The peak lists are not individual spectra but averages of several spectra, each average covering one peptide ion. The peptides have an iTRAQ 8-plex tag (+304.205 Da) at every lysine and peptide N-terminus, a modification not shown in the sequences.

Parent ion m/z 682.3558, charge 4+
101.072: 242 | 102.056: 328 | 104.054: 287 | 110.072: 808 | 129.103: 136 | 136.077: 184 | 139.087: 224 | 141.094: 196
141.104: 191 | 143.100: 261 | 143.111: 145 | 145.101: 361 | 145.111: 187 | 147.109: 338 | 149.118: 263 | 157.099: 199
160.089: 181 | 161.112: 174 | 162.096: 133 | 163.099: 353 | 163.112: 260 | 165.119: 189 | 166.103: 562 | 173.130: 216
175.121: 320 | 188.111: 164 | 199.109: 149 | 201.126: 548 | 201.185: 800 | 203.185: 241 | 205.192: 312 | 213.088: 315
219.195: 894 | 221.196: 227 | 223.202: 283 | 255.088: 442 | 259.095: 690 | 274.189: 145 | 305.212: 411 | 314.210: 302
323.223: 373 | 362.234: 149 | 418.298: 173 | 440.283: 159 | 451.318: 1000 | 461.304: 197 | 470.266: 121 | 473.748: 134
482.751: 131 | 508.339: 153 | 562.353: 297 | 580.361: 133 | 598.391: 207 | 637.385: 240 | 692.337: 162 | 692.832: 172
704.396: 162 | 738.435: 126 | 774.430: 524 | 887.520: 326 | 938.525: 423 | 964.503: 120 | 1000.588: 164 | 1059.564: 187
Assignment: GVTPDIIMPTGNEETETGEK
Confidence: 0.99
Molecular formula: C102[13C]14H192N28[15N]2O42S; Monoisotopic mass: 2725.3942 Da; Explained intensity: 23%; Source protein: Tail-specific protease (prc, P23865); Position in protein: 523-542; Organism: Escherichia coli
Assignments:
451.32,y1
774.43,b5
305.21,whole tag
102.06,E immonium
887.52,b6
562.35,b3
104.05,M immonium
637.39,y3
461.30,b2
1000.59,b7
362.23,b1
580.36,y2
738.44,y4

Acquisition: The sample was taken from Escherichia coli. Dissociation method: HCD.